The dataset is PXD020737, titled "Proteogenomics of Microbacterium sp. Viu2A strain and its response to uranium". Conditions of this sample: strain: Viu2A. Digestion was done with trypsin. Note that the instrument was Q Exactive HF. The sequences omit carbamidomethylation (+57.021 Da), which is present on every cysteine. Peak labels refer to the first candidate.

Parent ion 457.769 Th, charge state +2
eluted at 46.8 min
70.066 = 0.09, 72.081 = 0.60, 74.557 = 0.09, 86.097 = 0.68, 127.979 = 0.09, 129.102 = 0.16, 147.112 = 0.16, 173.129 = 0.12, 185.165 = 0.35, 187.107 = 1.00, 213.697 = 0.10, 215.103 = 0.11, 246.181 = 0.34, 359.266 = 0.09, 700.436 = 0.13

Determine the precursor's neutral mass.
913.523 Da, found by subtracting 1.00728 from the m/z and multiplying the difference by 2.

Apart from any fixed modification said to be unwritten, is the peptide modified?
No modifications to list.

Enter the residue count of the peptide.
Residues: 9.

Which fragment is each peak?
147.112 y1 +K, 246.181 y2 +V, 359.266 y3 +L, 700.436 y7, 215.103 b2 +DV, 129.102 y1-H2O, 187.107 a2, 72.081 immonium V, 86.097 immonium L/I

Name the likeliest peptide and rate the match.
1. DVNAGVLVK | 0.99

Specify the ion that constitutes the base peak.
m/z 187.107 represents a2, namely the first 2 residues (DV), charge 1+, minus CO.